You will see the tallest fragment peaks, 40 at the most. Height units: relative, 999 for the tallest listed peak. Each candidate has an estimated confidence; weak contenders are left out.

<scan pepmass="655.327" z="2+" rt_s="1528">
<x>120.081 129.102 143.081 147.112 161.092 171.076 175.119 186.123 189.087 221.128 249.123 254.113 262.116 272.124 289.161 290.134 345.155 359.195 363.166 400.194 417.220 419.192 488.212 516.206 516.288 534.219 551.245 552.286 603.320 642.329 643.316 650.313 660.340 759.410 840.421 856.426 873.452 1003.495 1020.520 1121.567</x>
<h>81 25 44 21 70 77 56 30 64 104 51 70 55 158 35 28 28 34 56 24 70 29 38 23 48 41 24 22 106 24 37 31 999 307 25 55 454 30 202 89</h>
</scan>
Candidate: TSTFNVGSVQNR 99%
Chemical formula: C54H88N18O20 | Theoretical neutral mass: 1308.6422 Da | Share of listed intensity explained: 91% | Bonds covered: 10 of 11 | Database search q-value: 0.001 | Residues the ladder does not order: T1-S2
Peak labels: imm(F) (120.08), a(2) (161.09), b(2)-H2O (171.08), y(1) (175.12), b(2) (189.09), internal TF-CO (221.13), internal TF (249.12), internal FN (262.12), b(3)-H2O (272.12), y(2) (289.16), b(3) (290.13), internal TFN-H2O (345.16), internal TFN (363.17), y(3)-NH3 (400.19), y(3) (417.22), b(4)-H2O (419.19), y(4) (516.29), b(5)-NH3 (534.22), b(5) (551.25), y(10)-H2O(2+) (552.29), y(5) (603.32), y(6)-H2O (642.33), y(6)-NH3 (643.32), b(6) (650.31), y(6) (660.34), y(7) (759.41), y(8)-NH3 (856.43), y(8) (873.45), y(9) (1020.52), y(10) (1121.57)

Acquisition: The sample was digested using trypsin. Measured on Q Exactive HF (HCD).